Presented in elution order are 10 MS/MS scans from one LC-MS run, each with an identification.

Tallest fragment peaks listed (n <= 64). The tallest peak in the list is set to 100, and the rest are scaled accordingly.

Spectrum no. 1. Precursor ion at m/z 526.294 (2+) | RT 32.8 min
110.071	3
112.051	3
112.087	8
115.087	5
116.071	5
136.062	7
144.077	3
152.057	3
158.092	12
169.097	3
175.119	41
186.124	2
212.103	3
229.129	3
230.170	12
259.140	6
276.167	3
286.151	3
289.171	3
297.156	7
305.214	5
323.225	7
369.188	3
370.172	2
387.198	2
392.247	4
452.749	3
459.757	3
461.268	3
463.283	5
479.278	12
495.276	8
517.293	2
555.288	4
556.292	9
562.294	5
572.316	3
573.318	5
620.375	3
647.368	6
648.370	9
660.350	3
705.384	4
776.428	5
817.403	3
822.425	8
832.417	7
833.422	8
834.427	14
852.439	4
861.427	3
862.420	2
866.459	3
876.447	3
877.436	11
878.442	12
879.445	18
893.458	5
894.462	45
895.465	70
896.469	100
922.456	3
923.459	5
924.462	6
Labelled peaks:
y1 +R: 175.12
y2 +T: 276.17
y6: 562.29
b4: 648.37
b5 +G: 705.38
b6 +A: 776.43
y1-NH3: 158.09
y2-NH3: 259.14
y4-NH3: 387.20
y5-H2O^2: 229.13
parent-H2O^2: 517.29
immonium R-NH3: 112.09
intact tag: 305.21
Ranked matches:
1. (tmtpro)-ANSAGATR	high
Formula: C36[13C]7H75N13[15N]2O15; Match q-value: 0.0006; From protein: Gelsolin (GSN, P06396)

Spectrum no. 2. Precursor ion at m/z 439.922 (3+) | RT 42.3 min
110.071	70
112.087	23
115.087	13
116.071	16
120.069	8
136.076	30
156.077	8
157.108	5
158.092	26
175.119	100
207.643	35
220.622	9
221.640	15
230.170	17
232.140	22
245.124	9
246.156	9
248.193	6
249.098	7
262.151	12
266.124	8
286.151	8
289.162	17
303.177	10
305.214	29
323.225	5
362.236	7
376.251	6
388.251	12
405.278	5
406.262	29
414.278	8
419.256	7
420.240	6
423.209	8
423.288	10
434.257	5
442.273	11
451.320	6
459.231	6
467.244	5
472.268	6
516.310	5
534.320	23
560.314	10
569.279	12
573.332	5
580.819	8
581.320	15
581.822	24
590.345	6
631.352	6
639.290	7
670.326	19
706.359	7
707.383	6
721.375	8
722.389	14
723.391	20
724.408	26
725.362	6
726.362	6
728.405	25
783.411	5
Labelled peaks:
y1 +R: 175.12
y2 +S: 262.15
y5 +GQL: 560.31
y6 +A: 631.35
y7 +P: 728.41
b1 +(tmtpro)-E: 434.26
b6^2: 472.27
y1-H2O: 157.11
y1-NH3: 158.09
y2-NH3: 245.12
b2-NH3: 573.33
a1: 406.26
immonium R-NH3: 112.09
intact tag: 305.21
Ranked matches:
1. (tmtpro)-ERPAGQLSR	high
Formula: C49[13C]7H97N17[15N]2O17; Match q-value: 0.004; From protein: Segment polarity protein dishevelled homolog DVL-1 (DVL1, O14640)

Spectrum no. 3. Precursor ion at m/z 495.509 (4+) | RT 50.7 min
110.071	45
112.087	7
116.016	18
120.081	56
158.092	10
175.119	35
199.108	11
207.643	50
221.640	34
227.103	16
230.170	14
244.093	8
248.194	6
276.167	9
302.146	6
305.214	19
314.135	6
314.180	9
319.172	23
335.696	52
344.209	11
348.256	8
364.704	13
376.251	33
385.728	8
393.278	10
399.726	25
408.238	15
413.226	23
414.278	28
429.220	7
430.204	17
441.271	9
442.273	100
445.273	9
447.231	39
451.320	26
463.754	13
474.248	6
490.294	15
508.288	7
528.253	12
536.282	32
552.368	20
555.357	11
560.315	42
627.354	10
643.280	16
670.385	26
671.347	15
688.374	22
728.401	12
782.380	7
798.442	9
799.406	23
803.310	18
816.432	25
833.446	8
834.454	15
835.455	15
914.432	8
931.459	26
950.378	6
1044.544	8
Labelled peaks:
y1 +K(tmtpro): 451.32
y2 +T: 552.37
b1 +(tmtpro)-A: 376.25
b2 +N: 490.29
b3 +H: 627.35
b3^2: 314.18
b4 +T: 728.40
b4^2: 364.70
a1: 348.26
immonium H: 110.07
intact tag: 305.21
Ranked matches:
1. (tmtpro)-ANHTPESC(cam)PETK(tmtpro)	high
Formula: C71[13C]14H137N19[15N]4O28S; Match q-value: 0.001; From protein: Titin (TTN, Q8WZ42)
Probable co-eluting peptide: (tmtpro)-AC(cam)FC(cam)DDHTR (3+, m/z 495.89): y1 175.12, y2 276.17, y3 413.23, y4 528.25, b2 536.28, y5 643.28, y6 803.31, y7 950.38

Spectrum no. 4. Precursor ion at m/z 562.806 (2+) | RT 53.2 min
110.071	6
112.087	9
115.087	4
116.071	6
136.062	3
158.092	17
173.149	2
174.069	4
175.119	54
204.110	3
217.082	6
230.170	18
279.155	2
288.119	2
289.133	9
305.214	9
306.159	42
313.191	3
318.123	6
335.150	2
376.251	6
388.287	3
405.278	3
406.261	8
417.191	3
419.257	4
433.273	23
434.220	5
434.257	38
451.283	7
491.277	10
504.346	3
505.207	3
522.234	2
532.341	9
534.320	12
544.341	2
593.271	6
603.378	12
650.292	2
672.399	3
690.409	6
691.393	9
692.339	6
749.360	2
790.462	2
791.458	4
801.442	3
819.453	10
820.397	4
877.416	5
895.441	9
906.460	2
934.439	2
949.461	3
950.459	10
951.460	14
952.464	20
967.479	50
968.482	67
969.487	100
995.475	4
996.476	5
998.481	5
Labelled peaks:
y1 +R: 175.12
y2 +M: 306.16
y4 +SE: 522.23
y5 +A: 593.27
y6 +V: 692.34
b1 +(tmtpro)-Q: 433.27
b2 +V: 532.34
b3 +A: 603.38
b4 +S: 690.41
b5 +E: 819.45
y1-NH3: 158.09
y2-NH3: 289.13
y3-H2O: 417.19
y4-NH3: 505.21
b4-H2O: 672.40
b5-H2O: 801.44
a1: 405.28
a2: 504.35
a5: 791.46
int. ASE: 288.12
immonium R-NH3: 112.09
intact tag: 305.21
Ranked matches:
1. (tmtpro)-QVASEMR	high
Formula: C40[13C]7H82N12[15N]2O15S; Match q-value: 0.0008; From protein: Death-associated protein kinase 3 (DAPK3, O43293)

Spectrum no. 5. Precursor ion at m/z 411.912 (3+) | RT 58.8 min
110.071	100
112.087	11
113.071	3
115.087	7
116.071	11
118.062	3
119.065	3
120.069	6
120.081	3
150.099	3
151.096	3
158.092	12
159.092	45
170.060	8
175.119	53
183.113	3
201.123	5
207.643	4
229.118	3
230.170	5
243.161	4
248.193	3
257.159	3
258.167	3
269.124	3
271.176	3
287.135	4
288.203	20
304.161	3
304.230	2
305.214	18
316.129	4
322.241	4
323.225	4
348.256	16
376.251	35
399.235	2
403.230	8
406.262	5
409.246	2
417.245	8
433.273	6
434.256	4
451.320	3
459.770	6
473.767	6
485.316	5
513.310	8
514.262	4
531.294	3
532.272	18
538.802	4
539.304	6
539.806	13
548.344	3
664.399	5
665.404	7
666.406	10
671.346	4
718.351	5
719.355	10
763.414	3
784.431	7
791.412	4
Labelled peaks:
y1 +R: 175.12
y2 +L: 288.20
y3 +E: 417.25
y4 +D: 532.27
b1 +(tmtpro)-Q: 433.27
b4^2 +LRD: 409.25
b5^2 +E: 473.77
y1-NH3: 158.09
y2-NH3: 271.18
y3-H2O: 399.24
y4-H2O: 514.26
y5-NH3: 671.35
y6-NH3: 784.43
immonium R-NH3: 112.09
intact tag: 305.21
Ranked matches:
1. (tmtpro)-QLRDELR	high
Formula: C46[13C]7H93N15[15N]2O16; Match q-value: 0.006; From protein: Transcriptional repressor p66-beta (GATAD2B, Q8WXI9)

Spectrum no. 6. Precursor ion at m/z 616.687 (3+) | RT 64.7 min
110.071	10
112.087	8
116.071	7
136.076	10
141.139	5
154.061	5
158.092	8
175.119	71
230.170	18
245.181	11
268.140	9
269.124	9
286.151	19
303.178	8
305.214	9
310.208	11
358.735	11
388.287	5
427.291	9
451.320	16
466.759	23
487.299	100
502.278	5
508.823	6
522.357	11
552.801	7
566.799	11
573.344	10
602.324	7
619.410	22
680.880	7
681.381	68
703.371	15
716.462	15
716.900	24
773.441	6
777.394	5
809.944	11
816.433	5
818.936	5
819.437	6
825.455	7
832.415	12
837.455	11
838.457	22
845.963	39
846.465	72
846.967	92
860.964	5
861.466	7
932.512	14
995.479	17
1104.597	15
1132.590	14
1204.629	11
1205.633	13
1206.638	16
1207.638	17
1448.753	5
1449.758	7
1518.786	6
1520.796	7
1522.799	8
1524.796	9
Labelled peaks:
y1 +K(tmtpro): 451.32
y2 +A: 522.36
y3 +P: 619.41
y3^2: 310.21
y4 +P: 716.46
y4^2: 358.74
b5: 932.51
b5^2: 466.76
b6^2 +A: 502.28
b7 +E: 1132.59
b7^2: 566.80
a7: 1104.60
immonium R-NH3: 112.09
intact tag: 305.21
Ranked matches:
1. (tmtpro)-RNEIDAEPPAK(tmtpro)	fairly high
Formula: C68[13C]14H136N18[15N]4O25; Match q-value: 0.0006; From protein: Ribosome biogenesis protein BRX1 homolog (BRIX1, Q8TDN6)

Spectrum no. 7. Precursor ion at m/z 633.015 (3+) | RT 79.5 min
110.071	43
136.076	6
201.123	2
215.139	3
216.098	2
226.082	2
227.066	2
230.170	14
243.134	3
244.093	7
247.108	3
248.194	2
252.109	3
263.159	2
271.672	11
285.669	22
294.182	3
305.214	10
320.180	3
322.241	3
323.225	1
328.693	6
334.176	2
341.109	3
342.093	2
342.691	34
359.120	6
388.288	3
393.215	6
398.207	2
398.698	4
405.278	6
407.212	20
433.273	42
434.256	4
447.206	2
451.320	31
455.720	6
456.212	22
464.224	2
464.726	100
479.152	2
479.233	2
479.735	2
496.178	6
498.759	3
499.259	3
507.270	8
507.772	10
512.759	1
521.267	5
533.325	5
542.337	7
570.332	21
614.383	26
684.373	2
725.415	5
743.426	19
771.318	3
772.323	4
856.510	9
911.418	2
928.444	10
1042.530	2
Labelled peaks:
y1 +K(tmtpro): 451.32
y2 +Y: 614.38
y3 +E: 743.43
y4 +L: 856.51
b1 +(tmtpro)-Q: 433.27
b2 +H: 570.33
b2^2: 285.67
b3 +N: 684.37
b3^2: 342.69
b4^2 +E: 407.21
b5 +D: 928.44
b5^2: 464.73
b6^2 +I: 521.27
y3-H2O: 725.42
b3-NH3^2: 334.18
b4-H2O^2: 398.21
b4-NH3^2: 398.70
b5-NH3: 911.42
b5-H2O^2: 455.72
b5-NH3^2: 456.21
b6-NH3^2: 512.76
a1: 405.28
a2: 542.34
int. LE-CO: 215.14
int. NE-CO: 216.10
int. NE-H2O: 226.08
int. LE: 243.13
int. NE: 244.09
int. HN: 252.11
int. NED-H2O: 341.11
int. NED: 359.12
int. HNED: 496.18
immonium H: 110.07
immonium Y: 136.08
intact tag: 305.21
Ranked matches:
1. (tmtpro)-QHNEDILEYK(tmtpro)	high
Formula: C72[13C]14H135N17[15N]4O26; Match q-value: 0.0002; From protein: NADH dehydrogenase [ubiquinone] 1 subunit C1, mitochondrial (NDUFC1, O43677)

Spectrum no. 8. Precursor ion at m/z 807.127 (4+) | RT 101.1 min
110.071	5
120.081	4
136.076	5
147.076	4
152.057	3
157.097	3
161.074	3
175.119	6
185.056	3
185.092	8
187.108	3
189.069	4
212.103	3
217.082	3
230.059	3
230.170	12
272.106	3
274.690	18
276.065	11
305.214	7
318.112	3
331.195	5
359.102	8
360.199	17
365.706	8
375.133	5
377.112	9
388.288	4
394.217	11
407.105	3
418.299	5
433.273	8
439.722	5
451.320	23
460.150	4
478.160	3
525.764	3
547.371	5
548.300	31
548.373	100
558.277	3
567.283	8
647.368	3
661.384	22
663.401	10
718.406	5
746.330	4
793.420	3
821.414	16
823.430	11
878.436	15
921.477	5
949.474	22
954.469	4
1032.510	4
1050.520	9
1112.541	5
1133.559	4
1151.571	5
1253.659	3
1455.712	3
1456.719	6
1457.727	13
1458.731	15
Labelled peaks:
y1 +K(tmtpro): 451.32
y2 +P: 548.37
y2^2: 274.69
y3 +D: 663.40
y4 +C(cam): 823.43
y5 +M: 954.47
y7 +GT: 1112.54
b1 +(tmtpro)-Q: 433.27
b2 +D: 548.30
b3 +L: 661.38
b4 +C(cam): 821.41
b5 +G: 878.44
b6 +A: 949.47
b7 +T: 1050.52
b8 +T: 1151.57
b7-H2O: 1032.51
b8-H2O: 1133.56
a4: 793.42
a6: 921.48
int. VG: 157.10
int. GM-CO: 161.07
int. GM: 189.07
int. DT: 217.08
int. C(cam)D: 276.07
int. MAD: 318.11
int. TC(cam)D-H2O: 359.10
int. GMAD: 375.13
int. TC(cam)D: 377.11
int. MC(cam)D: 407.11
int. TTC(cam)D: 478.16
intact tag: 305.21
Ranked matches:
1. (tmtpro)-QDLC(cam)GATTC(cam)DTLGMADVGTMC(cam)DPK(tmtpro)	high
Formula: C118[13C]14H219N31[15N]4O47S5; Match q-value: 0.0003; From protein: A disintegrin and metalloproteinase with thrombospondin motifs 15 (ADAMTS15, Q8TE58)

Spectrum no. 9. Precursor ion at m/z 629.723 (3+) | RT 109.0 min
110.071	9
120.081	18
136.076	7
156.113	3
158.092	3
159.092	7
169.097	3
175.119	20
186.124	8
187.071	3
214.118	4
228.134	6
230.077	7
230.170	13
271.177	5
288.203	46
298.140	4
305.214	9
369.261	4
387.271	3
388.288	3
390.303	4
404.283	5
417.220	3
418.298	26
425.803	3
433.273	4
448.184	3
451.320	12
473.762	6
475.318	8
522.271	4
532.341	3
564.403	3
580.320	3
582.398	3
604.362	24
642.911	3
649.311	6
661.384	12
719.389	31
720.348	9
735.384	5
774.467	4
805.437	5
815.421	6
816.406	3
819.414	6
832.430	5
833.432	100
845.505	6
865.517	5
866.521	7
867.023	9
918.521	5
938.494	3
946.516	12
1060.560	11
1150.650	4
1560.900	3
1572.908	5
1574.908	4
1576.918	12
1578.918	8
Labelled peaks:
y1 +R: 175.12
y2 +L: 288.20
y8: 938.49
y10 +LV: 1150.65
b1^2 +(tmtpro)-K(tmtpro): 369.26
b2^2 +L: 425.80
b6^2: 642.91
y1-NH3: 158.09
y2-NH3: 271.18
immonium F: 120.08
intact tag: 305.21
Ranked matches:
1. (tmtpro)-K(tmtpro)LVSFTLSDLR	high
Formula: C74[13C]14H149N17[15N]4O23; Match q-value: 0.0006; From protein: E3 ubiquitin-protein ligase HECW2 (HECW2, Q9P2P5)

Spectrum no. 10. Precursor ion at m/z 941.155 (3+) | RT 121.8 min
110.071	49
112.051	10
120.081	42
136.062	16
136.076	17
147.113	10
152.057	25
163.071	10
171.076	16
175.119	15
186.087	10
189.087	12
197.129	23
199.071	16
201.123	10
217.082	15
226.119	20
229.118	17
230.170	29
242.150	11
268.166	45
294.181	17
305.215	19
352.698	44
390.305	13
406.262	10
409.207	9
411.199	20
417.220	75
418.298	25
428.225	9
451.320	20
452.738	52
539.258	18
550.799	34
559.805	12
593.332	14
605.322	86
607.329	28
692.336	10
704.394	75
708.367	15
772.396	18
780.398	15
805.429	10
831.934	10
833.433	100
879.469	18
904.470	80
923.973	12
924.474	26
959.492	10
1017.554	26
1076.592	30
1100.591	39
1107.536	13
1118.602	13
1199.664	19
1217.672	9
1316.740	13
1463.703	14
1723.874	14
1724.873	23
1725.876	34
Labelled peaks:
y2 +SG: 163.07
b4: 605.32
b5 +V: 704.39
b6 +E: 833.43
b7 +A: 904.47
b8 +L: 1017.55
b9 +T: 1118.60
b10 +V: 1217.67
b11 +V: 1316.74
b9-H2O: 1100.59
b10-H2O: 1199.66
int. GLA: 242.15
int. PQGQ: 411.20
int. PQGQQ: 539.26
immonium F: 120.08
intact tag: 305.22
Ranked matches:
1. (tmtpro)-GGGEVEALTVVPQGQQGLAVFTSESG	fairly high
Formula: C116[13C]7H198N30[15N]2O43; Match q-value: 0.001; From protein: Interferon-induced 35 kDa protein (IFI35, P80217)

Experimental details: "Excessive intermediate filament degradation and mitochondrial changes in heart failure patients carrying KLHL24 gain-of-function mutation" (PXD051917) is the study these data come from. The sample is from Homo sapiens. The study asks how a gain-of-function mutation in the ubiquitin ligase adaptor KLHL24 causes heart failure. It compares patient-derived induced pluripotent stem cell cardiomyocytes carrying the mutation with gene-repaired isogenic controls by TMT proteomics, and patient left ventricle tissue with control tissue by label-free proteomics. enzyme=trypsin. Mass spectrometer Orbitrap Exploris 480, fragmentation HCD.